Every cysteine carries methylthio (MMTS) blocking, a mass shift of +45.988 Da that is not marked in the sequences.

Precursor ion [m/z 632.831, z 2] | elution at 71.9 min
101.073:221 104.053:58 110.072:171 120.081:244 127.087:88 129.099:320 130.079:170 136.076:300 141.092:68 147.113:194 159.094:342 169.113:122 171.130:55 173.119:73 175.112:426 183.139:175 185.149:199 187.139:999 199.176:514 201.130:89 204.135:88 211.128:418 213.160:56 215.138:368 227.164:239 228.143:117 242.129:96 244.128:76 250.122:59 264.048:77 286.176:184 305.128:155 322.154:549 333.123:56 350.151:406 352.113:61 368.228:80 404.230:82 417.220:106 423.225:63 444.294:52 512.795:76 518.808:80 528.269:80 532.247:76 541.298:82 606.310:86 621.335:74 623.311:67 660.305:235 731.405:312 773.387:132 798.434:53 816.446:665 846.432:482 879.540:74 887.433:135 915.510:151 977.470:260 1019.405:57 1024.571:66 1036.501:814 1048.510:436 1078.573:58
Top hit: WYVPLSDKEK, 99%
Mods: none
Calculated monoisotopic mass: 1263.6499 Da
Backbone bonds with an ion: 5 of 9
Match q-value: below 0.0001
Neutral mass: 1263.647 Da
Assigned peaks: Imm-Y (136.076) | y(1) (147.113) | Imm-W (159.094) | a(2) (322.154) | b(2) (350.151) | internal-PLSDK (541.298) | y(5) (606.310) | y(7)-18 (798.434) | y(7) (816.446) | y(8) (915.510) | y(9) (1078.573)

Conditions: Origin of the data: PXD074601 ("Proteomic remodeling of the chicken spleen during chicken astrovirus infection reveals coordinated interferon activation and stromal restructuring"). The sample derives from Gallus gallus. Conditions of this sample: strain: specific-pathogen-free White Leghorn; material: spleen; time: 4 days post-infection. Digestion was done with trypsin. Source instrument: Q Exactive.